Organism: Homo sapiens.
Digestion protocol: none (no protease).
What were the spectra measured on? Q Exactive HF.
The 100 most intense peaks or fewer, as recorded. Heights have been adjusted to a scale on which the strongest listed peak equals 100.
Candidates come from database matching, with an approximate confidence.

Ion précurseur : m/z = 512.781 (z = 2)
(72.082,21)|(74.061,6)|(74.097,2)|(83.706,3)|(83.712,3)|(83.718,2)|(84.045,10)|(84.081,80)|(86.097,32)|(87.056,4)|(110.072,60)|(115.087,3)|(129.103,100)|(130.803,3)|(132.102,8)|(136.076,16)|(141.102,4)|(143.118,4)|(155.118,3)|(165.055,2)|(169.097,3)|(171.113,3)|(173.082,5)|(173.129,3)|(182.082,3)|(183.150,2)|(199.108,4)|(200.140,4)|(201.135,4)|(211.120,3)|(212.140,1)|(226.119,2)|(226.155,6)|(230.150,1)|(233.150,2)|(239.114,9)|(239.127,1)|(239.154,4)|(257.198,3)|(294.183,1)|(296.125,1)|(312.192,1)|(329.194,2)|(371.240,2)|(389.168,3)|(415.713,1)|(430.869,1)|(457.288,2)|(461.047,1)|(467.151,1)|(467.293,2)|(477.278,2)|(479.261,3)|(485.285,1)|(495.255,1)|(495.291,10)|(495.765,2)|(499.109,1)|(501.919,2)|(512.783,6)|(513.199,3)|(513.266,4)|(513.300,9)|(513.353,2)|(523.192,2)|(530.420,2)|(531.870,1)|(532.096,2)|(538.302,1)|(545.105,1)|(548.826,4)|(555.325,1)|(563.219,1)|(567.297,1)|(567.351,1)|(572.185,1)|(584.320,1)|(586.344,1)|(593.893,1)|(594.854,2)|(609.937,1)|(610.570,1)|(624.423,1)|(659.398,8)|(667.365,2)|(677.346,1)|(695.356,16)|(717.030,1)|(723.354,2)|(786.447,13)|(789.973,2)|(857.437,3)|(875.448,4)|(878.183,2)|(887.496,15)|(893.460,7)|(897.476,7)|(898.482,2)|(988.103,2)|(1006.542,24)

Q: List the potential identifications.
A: HTARTQPTL
Assignment confidence: 0.99

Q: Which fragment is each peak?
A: 110.072 (H immonium); 86.097 (L/I immonium); 695.356 (b6); 887.496 (y8); 786.447 (y7); 84.045 (Q-NH3 immonium); 239.114 (b2); 132.102 (y1); 893.460 (b8); 74.061 (T immonium); 512.783 (precursor^2); 875.448 (b8-H2O); 211.120 (a2); 667.365 (a6); 233.150 (y2); 329.194 (internal TAR); 567.297 (b5); 677.346 (b6-H2O); 312.192 (y3-H2O)

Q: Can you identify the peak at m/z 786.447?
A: m/z 786.447 is identified as y7, representing the last 7 residues (ARTQPTL), charge 1+.

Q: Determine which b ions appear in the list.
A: b2, b5, b6 and b8.

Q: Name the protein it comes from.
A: Transcription initiation factor TFIID subunit 8 (TAF8, Q7Z7C8), residues 82 to 90.

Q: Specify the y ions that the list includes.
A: y1, y2, y7 and y8.